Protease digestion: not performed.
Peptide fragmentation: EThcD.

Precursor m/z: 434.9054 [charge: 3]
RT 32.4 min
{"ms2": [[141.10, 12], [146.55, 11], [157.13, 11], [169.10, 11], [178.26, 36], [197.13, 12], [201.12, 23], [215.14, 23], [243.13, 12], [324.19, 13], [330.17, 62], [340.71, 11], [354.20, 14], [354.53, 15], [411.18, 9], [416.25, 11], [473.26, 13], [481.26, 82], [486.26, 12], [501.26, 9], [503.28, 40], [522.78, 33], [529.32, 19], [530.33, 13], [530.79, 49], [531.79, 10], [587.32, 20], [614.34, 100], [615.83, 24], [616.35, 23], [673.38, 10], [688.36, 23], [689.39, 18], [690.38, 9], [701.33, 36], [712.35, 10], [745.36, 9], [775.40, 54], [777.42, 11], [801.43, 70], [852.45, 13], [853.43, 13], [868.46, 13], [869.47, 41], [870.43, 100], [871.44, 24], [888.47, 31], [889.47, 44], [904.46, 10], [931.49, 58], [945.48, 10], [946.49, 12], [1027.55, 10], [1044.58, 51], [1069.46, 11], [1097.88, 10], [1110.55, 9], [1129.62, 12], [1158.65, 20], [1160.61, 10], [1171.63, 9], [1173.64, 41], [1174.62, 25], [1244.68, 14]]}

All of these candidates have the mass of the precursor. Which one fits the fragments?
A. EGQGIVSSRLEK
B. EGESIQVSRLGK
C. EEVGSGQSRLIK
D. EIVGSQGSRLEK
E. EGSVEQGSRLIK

The answer is D. Count the b, y, c and z ions that match: 10 for A, 2 for B, 2 for C, 21 for D and 2 for E.

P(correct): 0.99
Marked peaks:
- a2, 215.14
- b2, 243.13
- b3-H2O, 324.19
- y10^3, 354.20
- y10^3 M+1, 354.53
- c4, 416.25
- y9^2, 481.26
- b5, 486.26
- c5, 503.28
- c10^2, 522.78
- z4, 529.32
- y10^2, 530.79
- c11^2, 587.32
- z5, 616.35
- z6, 673.38
- c7, 688.36
- y6, 689.39
- c8, 775.40
- z7, 801.43
- z8, 888.47
- z8+H, 889.47
- c9, 931.49
- z9, 945.48
- z9+H, 946.49
- b10, 1027.55
- c10, 1044.58
- z11+H, 1158.65
- y11, 1173.64